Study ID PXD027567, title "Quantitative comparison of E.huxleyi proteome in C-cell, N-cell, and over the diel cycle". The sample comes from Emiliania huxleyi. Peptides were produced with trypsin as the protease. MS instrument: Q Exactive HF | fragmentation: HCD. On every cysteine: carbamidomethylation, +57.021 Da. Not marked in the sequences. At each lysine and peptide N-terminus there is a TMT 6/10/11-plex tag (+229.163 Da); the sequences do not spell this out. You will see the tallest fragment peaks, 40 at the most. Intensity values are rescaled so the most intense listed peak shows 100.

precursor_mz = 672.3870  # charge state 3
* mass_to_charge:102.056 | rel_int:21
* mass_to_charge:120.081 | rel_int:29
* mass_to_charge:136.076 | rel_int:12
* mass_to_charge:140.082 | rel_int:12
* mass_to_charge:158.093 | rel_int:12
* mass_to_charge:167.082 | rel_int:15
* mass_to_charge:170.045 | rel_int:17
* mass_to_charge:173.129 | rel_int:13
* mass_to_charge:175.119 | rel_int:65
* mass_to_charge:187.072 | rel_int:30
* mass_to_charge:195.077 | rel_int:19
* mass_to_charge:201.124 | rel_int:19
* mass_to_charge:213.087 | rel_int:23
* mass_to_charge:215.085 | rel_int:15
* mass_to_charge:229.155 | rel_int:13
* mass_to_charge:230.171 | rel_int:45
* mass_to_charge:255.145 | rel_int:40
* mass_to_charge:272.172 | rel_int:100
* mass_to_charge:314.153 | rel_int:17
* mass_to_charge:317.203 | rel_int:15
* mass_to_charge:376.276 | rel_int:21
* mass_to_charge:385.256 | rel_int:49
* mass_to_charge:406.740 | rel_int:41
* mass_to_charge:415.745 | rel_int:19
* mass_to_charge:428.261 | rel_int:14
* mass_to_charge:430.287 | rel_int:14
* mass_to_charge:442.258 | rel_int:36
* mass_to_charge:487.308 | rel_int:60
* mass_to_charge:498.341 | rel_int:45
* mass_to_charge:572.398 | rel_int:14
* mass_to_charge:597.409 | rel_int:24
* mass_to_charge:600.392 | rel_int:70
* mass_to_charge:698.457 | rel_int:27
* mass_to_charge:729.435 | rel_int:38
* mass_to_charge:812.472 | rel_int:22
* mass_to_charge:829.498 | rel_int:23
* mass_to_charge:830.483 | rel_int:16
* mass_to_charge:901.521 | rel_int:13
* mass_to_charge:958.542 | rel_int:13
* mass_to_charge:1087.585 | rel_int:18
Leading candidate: SLGLETAGEVMTVLIPR
Certainty: 99%
Modified residues: only the fixed ones
Chemical formula: C86[13C]4H156N21[15N]O27S
Matched intensity: 76%
Bond coverage: 16 of 16
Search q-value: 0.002
Peptide ends: one end was not made by the enzyme
Stretches of unproven order: none
Peak annotations: 175.12 [y1 +R]; 272.17 [y2 +P]; 385.26 [y3 +I]; 498.34 [y4 +L]; 597.41 [y5 +V]; 698.46 [y6 +T]; 829.50 [y7 +M]; 317.20 [b1 +S]; 430.29 [b2 +L]; 487.31 [b3 +G]; 600.39 [b4 +L]; 729.44 [b5 +E]; 830.48 [b6 +T]; 901.52 [b7 +A]; 958.54 [b8 +G]; 1087.59 [b9 +E]; 158.09 [y1-NH3]; 255.15 [y2-NH3]; 406.74 [y7-NH3 2+]; 812.47 [b6-H2O]; 572.40 [a4]; 173.13 [internal-TV-CO]; 187.07 [internal-GE]; 201.12 [internal-TV]; 102.06 [E immonium]; 230.17 [whole tag]